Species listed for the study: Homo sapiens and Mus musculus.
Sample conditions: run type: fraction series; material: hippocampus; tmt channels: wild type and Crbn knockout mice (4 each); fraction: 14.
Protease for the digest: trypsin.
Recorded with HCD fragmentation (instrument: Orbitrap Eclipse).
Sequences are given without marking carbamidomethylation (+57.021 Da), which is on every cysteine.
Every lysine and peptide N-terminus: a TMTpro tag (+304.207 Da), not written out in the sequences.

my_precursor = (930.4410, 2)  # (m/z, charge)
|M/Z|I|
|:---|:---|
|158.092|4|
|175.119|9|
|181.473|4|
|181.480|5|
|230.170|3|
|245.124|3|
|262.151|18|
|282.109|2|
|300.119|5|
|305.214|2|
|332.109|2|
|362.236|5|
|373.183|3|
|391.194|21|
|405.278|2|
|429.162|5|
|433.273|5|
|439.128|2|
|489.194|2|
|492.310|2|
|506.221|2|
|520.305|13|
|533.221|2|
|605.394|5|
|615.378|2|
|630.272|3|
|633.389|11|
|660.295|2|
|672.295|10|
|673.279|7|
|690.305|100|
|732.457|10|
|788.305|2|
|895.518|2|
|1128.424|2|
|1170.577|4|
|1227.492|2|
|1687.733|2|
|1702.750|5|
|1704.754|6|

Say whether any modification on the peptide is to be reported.
No, nothing to report.

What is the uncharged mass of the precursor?
From (m/z − 1.00728) × 2 we get 1858.867 Da.

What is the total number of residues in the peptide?
Peptide length = 14 residues.

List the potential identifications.
GASIVYCDPSDESR
Confidence in the match: 99%
Other candidates: none close

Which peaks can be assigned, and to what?
y1 +R 175.119
y2 +S 262.151
y3 +E 391.194
y4 +D 506.221
y6 +PS 690.305
y9 +YCD 1128.424
y10 +V 1227.492
b1 +G 362.236
b2 +A 433.273
b3 +S 520.305
b4 +I 633.389
b5 +V 732.457
b6 +Y 895.518
b8 +CD 1170.577
y1-NH3 158.092
y2-NH3 245.124
y3-H2O 373.183
y4-NH3 489.194
y6-H2O 672.295
y6-NH3 673.279
y7-NH3 788.305
b4-H2O 615.378
a2 405.278
a3 492.310
a4 605.394
DPS-H2O internal 282.109
DPS internal 300.119
SDE internal 332.109
PSDE internal 429.162
YCD internal 439.128
cleaved tag 305.214

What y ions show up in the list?
y1, y2, y3, y4, y6, y9 and y10.

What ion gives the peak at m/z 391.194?
m/z 391.194 is assigned as y3, that is, the last 3 residues (ESR), charge 1+.

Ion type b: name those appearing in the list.
b1, b2, b3, b4, b5, b6 and b8.